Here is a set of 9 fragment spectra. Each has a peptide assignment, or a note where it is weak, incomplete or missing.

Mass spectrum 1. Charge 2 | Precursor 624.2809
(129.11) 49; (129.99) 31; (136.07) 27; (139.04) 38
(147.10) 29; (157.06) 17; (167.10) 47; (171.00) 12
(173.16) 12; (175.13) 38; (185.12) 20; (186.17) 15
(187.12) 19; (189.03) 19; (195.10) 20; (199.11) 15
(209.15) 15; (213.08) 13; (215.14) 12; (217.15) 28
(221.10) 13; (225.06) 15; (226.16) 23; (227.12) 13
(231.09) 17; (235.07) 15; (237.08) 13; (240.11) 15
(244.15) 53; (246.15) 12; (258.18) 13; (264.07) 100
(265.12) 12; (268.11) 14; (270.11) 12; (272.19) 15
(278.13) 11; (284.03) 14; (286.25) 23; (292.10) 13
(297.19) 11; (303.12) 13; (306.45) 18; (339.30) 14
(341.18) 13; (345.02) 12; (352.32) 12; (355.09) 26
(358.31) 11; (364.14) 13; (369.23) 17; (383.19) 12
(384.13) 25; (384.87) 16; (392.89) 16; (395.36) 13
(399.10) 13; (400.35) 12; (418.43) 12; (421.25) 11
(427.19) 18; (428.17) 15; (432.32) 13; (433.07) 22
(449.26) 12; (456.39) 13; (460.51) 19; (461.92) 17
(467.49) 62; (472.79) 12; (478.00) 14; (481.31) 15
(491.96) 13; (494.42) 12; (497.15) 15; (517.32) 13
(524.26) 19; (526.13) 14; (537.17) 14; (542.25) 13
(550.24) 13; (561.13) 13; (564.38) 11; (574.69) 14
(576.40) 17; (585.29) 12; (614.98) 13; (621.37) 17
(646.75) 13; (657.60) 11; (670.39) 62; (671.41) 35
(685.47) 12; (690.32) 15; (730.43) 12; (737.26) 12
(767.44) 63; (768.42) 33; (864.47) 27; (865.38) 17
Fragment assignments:
- y1+, 147.10
- y2+, 244.15
- y6+, 670.39
- y7+, 767.44
- y8+, 864.47
- b2+, 217.15
- b3+, 384.13
- y1-H2O+, 129.11
- y2-H2O+, 226.16
- y9-H3PO4++, 467.49
- b2-H2O+, 199.11
- b4-H3PO4+, 383.19
- b7-H3PO4+, 690.32
- a2+, 189.03
- y6+ isotope, 671.41
- y7+ isotope, 768.42
- y8+ isotope, 865.38
Proposed sequence: SES[Phospho]PPPLSEPK
Confidence: 0.85
Not ruled out: S[Phospho]ESPPPLSEPK (confidence 0.15)
These differ only in where the modification sits.
Matched intensity: 29%
Cleavages seen: 6 of 10
Source protein: Bromodomain-containing protein 3 (Brd3, Q8K2F0)
Order taken from the database: S1-E2, P6-E9

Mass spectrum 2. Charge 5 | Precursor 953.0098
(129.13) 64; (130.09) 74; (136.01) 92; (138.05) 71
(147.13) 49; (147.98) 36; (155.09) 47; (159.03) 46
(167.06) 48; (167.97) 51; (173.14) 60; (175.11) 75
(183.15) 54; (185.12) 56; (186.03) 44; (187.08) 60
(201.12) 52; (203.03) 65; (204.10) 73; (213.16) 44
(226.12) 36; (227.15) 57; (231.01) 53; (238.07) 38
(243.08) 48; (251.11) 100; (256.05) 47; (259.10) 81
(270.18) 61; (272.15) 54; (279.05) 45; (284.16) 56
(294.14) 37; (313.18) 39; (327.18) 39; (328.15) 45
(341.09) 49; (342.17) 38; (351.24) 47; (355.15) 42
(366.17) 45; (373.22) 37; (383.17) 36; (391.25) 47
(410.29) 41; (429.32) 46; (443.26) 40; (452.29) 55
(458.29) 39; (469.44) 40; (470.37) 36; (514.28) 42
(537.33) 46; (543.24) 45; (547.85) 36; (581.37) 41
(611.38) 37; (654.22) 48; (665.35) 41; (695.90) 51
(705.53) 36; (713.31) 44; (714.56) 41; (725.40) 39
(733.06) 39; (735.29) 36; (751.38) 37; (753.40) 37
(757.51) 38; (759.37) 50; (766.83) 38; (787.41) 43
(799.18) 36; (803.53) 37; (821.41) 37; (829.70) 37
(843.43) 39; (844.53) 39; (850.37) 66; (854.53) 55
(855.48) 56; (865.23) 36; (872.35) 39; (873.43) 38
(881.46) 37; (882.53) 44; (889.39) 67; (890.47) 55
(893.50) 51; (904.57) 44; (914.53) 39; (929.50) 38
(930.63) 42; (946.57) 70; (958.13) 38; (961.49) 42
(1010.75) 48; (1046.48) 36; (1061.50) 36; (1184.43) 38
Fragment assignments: none
Proposed sequence: unassigned

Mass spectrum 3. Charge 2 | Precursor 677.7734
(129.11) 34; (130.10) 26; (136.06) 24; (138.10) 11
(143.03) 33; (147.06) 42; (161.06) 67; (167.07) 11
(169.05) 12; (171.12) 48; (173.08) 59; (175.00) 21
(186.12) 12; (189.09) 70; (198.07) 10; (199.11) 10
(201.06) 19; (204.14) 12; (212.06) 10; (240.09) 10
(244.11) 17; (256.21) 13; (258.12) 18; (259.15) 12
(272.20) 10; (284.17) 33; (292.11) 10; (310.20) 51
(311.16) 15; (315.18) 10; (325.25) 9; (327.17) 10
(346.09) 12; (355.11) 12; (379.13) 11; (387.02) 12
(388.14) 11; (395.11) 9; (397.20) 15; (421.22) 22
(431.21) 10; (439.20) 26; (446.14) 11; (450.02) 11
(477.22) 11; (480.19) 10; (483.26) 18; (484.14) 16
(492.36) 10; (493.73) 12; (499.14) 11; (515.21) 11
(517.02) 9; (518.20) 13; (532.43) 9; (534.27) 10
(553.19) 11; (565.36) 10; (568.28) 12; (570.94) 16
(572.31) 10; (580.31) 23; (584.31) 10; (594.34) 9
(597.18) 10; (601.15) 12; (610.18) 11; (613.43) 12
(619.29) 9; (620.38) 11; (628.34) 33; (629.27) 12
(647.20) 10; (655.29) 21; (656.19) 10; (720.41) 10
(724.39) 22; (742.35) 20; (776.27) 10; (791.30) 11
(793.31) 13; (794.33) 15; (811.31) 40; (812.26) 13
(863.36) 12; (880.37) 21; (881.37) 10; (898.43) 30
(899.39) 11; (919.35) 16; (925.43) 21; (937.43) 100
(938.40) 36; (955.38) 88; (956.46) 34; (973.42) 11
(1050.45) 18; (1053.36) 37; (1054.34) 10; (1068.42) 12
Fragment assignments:
- y1+, 147.06
- y2+, 310.20
- y3+, 439.20
- y4+, 568.28
- y5+, 655.29
- y6+, 742.35
- y9+, 1053.36
- b2+, 189.09
- b5+, 446.14
- y1-H2O+, 129.11
- y3-H2O+, 421.22
- y7-H3PO4+, 811.31
- y8-H3PO4+, 898.43
- y9-H3PO4+, 955.38
- y10-H3PO4+, 1068.42
- b2-H2O+, 171.12
- b3-H2O+, 284.17
- b6-H3PO4+, 515.21
- a2+, 161.06
- prec-H3PO4++, 628.34
- imm Y, 136.06
- y5+ isotope, 656.19
- y7-H3PO4+ isotope, 812.26
- y8-H3PO4+ isotope, 899.39
- y9-H3PO4+ isotope, 956.46
- y9+ isotope, 1054.34
Proposed sequence: TSIGSS[Phospho]SSEEYK
Confidence: 0.65
Not ruled out: TSIGSSS[Phospho]SEEYK (confidence 0.15); TSIGS[Phospho]SSSEEYK (confidence 0.15)
These differ only in where the modification sits.
Source protein: Protein piccolo (Pclo, Q9QYX7)

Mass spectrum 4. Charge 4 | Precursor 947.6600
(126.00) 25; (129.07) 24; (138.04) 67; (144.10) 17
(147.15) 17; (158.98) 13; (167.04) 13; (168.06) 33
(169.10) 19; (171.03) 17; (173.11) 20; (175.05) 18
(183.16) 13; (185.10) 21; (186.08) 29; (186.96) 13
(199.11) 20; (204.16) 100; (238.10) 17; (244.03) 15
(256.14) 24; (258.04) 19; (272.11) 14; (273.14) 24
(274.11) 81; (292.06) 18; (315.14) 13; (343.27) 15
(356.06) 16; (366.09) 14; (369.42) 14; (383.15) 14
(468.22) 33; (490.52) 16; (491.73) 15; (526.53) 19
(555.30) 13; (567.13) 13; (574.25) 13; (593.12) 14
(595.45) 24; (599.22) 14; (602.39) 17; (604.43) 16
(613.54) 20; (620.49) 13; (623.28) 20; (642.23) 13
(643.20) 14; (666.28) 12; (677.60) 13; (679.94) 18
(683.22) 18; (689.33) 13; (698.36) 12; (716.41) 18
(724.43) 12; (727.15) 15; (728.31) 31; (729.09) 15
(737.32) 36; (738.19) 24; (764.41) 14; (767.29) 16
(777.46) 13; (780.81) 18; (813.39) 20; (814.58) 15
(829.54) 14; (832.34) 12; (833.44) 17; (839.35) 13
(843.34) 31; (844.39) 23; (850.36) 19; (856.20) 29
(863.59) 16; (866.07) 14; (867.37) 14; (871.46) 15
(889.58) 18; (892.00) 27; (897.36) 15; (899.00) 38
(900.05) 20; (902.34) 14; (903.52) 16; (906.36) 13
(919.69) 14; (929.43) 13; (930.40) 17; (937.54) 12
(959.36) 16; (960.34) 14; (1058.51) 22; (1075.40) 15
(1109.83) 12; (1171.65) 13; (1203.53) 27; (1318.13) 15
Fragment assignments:
- y1+, 147.15
- y4+, 468.22
- y5+, 555.30
- y6+, 642.23
- y9+, 959.36
- y11+, 1203.53
- b6+, 574.25
- b17++, 863.59
- y1-H2O+, 129.07
- b7-H3PO4+, 643.20
- b9-H3PO4+, 843.34
- b11-H3PO4++, 526.53
- b13-H3PO4++, 613.54
- b15-H3PO4++, 737.32
- a3+, 273.14
- b2+ or b5++, 244.03
Proposed sequence: SRGEGSS[Phospho]SLHASSFTPGTSPTSVSSLDEDSDSSPSHK
Confidence: 0.30
Not ruled out: SRGEGSSS[Phospho]LHASSFTPGTSPTSVSSLDEDSDSSPSHK (confidence 0.20); S[Phospho]RGEGSSSLHASSFTPGTSPTSVSSLDEDSDSSPSHK (confidence 0.15); SRGEGSSSLHASSFT[Phospho]PGTSPTSVSSLDEDSDSSPSHK (confidence 0.15); anything else (confidence 0.20)
These differ only in where the modification sits.

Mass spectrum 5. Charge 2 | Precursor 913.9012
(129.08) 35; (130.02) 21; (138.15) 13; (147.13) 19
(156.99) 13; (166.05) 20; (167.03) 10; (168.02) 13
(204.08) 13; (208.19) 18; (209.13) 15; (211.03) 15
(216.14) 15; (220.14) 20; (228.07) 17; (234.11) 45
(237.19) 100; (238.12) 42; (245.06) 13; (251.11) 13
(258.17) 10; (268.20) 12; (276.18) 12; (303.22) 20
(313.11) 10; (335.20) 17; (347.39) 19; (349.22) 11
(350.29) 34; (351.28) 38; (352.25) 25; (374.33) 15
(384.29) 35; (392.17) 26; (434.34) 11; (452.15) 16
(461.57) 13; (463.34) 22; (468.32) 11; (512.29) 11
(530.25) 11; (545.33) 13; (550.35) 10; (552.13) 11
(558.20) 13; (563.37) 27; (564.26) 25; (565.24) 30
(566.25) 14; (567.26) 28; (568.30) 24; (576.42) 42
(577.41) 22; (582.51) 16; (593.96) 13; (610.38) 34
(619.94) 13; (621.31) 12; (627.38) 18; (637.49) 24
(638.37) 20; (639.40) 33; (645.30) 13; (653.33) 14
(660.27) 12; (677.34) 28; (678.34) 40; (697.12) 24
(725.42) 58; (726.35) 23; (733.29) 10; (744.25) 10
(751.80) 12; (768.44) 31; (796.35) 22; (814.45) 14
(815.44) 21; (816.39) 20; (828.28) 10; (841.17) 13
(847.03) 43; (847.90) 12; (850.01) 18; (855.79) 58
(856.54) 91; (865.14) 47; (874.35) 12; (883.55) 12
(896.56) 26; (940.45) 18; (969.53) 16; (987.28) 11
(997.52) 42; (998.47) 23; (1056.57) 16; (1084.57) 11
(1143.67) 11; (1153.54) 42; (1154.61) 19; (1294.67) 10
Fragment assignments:
- y1+, 147.13
- y2+, 234.11
- y3+, 335.20
- y4+, 392.17
- y6+, 576.42
- b2+, 228.07
- b3+, 384.29
- b5+, 610.38
- b6+, 725.42
- b7+, 796.35
- b8+, 883.55
- b9+, 940.45
- b10+, 997.52
- b11+, 1084.57
- y1-H2O+, 129.08
- y2-H2O+, 216.14
- y7-H3PO4+, 645.30
- b4-H2O+, 463.34
- b12-H3PO4+, 1153.54
- a7+, 768.44
- prec-H3PO4++, 865.14
- b10+ isotope, 998.47
- b12-H3PO4+ isotope, 1154.61
Proposed sequence: VQRPEDASGGSS[Phospho]PSGTSK
Confidence: 0.95
Not ruled out: none close
Matched intensity: 29%
Cleavages seen: 14 of 17
Source protein: Ena/VASP-like protein (Evl, P70429)
Order taken from the database: V1-Q2, P4-E5, P13-S14

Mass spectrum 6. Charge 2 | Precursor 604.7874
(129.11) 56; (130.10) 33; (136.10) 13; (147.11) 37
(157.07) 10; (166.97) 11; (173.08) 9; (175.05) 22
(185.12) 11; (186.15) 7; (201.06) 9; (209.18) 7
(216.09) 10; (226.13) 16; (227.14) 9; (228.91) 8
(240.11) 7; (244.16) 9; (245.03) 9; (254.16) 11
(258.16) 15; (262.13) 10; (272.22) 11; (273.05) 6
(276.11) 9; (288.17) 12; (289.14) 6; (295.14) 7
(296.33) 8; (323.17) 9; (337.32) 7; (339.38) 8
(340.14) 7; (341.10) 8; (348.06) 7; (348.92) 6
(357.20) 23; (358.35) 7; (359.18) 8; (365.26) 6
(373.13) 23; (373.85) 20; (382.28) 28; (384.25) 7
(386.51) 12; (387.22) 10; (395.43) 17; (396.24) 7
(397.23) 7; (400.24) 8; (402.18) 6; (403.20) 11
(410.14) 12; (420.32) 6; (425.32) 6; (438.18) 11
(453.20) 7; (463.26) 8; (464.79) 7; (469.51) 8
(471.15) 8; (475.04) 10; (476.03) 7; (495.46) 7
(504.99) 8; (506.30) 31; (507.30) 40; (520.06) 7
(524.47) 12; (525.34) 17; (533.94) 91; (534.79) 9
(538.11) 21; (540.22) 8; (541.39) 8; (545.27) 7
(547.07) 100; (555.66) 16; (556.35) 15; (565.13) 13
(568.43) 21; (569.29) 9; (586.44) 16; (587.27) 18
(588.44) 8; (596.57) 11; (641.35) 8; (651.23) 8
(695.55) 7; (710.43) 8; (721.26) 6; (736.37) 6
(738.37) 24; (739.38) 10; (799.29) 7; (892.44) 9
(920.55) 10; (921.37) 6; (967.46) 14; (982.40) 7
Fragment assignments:
- y1+, 175.05
- y2+, 276.11
- y3+, 373.13
- y4+, 540.22
- b2+, 129.11
- b3+, 226.13
- b6+, 556.35
- y1-H2O+, 157.07
- y2-H2O+, 258.16
- y9-H3PO4+, 982.40
- b4-H2O+, 295.14
- b5-H2O+, 410.14
- b7-H2O+, 651.23
- b8-H3PO4+, 738.37
- b8-H3PO4+ isotope, 739.38
Proposed sequence: GAPSDKLS[Phospho]PTR
Confidence: 0.90
Not ruled out: GAPSDKLSPT[Phospho]R (confidence 0.05)
These differ only in where the modification sits.
Matched intensity: 18%
Cleavages seen: 7 of 10
Order taken from the database: G1-A2, S4-K6

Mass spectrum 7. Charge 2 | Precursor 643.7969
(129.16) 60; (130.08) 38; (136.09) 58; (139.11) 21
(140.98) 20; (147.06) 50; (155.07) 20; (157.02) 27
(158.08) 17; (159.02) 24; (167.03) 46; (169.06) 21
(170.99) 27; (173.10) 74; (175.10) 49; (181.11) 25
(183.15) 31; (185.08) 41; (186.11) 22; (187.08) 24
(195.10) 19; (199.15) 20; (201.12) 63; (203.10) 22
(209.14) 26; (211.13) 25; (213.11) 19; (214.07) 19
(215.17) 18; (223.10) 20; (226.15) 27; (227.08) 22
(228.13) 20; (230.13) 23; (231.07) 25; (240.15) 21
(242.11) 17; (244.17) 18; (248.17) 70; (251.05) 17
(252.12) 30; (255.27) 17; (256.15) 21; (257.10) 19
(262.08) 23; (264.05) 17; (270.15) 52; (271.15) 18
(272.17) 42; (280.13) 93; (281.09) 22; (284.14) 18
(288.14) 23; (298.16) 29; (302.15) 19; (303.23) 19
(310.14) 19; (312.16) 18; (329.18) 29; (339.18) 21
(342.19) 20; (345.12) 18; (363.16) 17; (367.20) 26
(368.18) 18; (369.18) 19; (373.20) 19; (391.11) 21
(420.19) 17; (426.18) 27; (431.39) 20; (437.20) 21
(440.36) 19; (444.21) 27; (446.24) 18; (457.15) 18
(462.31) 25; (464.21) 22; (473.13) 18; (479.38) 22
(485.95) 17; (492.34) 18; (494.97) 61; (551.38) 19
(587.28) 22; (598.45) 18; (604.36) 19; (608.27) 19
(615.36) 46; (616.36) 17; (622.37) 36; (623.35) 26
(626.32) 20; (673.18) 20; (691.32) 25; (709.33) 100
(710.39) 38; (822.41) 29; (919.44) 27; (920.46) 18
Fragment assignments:
- y1+, 147.06
- y2+, 248.17
- y3+, 363.16
- y4+, 464.21
- y6+, 622.37
- y7+, 709.33
- y8+, 822.41
- y9+, 919.44
- b2+, 201.12
- y1-H2O+, 129.16
- y2-H2O+, 230.13
- y4-H2O+, 446.24
- y7-H2O+, 691.32
- y10-H3PO4++, 494.97
- b2-H2O+, 183.15
- b3-H3PO4+, 270.15
- b4-H3PO4+, 367.20
- a2+, 173.10
- a4+, 437.20
- y7+ isotope, 710.39
- y9+ isotope, 920.46
Proposed sequence: SLS[Phospho]PLSGTTDTK
Confidence: 0.98
Not ruled out: none close
Matched intensity: 31%
Cleavages seen: 9 of 11
Source protein: Apoptotic chromatin condensation inducer in the nucleus (Acin1, Q9JIX8)
Order taken from the database: S1-L2, G7-T8

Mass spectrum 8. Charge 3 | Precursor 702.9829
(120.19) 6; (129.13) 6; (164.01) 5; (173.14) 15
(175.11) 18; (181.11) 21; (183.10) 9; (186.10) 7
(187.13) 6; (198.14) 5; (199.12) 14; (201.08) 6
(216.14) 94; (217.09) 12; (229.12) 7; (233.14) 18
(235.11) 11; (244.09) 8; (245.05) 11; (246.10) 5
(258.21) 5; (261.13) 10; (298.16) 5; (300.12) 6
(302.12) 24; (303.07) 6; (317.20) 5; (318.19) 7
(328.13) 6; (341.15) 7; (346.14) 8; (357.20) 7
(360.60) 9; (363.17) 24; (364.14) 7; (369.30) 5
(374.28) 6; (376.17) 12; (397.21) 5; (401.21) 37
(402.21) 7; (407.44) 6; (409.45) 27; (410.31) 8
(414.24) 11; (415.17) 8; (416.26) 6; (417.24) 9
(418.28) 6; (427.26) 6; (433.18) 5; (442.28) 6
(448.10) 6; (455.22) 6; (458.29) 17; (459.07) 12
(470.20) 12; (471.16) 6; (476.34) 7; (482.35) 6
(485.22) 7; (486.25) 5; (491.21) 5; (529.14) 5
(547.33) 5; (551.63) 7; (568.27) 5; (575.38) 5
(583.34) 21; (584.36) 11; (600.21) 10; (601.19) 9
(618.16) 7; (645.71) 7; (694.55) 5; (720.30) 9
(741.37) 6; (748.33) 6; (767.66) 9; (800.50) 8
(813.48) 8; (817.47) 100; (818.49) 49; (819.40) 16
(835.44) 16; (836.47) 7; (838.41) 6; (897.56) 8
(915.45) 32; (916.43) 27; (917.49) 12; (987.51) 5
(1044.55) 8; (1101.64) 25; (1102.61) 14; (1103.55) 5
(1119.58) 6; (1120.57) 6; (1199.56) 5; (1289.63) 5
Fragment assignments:
- y1+, 175.11
- y3+, 401.21
- y4+, 568.27
- y5++, 341.15
- y7+, 915.45
- y11+, 1199.56
- y11++, 600.21
- y13++, 694.55
- b2+, 216.14
- b3+, 363.17
- b4+, 476.34
- b6+, 720.30
- b11++, 547.33
- y4-H3PO4+, 470.20
- y5-H3PO4+, 583.34
- y7-H3PO4+, 817.47
- y9-H3PO4+, 987.51
- y10-H3PO4+, 1044.55
- y11-H3PO4+, 1101.64
- y15-H3PO4++, 767.66
- b2-H2O+, 198.14
- b2-NH3+, 199.12
- b3-NH3+, 346.14
- b4-H2O+ or y7++, 458.29
- imm F, 120.19
- b3+ isotope, 364.14
- y3+ isotope, 402.21
- y5-H3PO4+ isotope, 584.36
- y7-H3PO4+ isotope, 818.49
- y11-H3PO4+ isotope, 1102.61
Proposed sequence: SQFLDEGMGGAVPHLS[Phospho]PER
Confidence: 0.99
Not ruled out: none close
Matched intensity: 49%
Cleavages seen: 11 of 18
Source protein: Metalloreductase STEAP2 (Steap2, Q8BWB6)
Order taken from the database: S1-Q2, D5-E6, G7-M8, G9-A11, P13-H14, P17-E18

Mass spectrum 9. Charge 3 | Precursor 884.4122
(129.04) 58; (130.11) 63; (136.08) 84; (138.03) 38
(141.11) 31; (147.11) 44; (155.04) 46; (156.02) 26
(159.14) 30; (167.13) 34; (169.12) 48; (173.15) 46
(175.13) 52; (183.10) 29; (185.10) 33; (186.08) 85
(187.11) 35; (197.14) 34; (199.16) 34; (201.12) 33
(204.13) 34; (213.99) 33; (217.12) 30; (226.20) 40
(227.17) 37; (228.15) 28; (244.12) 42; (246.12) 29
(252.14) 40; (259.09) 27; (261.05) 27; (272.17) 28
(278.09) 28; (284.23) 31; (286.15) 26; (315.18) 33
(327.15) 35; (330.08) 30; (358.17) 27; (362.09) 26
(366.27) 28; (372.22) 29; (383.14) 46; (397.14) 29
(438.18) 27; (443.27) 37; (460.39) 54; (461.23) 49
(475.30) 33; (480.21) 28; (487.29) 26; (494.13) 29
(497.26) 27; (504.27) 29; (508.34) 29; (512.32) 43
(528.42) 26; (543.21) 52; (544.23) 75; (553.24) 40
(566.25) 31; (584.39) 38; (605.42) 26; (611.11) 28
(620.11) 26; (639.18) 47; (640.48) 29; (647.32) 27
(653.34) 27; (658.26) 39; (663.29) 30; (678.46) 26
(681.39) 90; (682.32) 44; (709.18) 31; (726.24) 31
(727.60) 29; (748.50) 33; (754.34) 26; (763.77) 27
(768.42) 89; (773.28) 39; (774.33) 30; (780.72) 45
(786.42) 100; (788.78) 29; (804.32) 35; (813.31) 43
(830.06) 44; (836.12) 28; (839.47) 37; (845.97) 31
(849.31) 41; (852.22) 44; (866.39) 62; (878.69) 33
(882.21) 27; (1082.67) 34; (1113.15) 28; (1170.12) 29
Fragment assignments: none
Proposed sequence: no confident match

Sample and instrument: The sample analysed here came from Mus musculus. Instrument of acquisition: Orbitrap Fusion Lumos. MS2 resolution: low (0.5 m/z tolerance).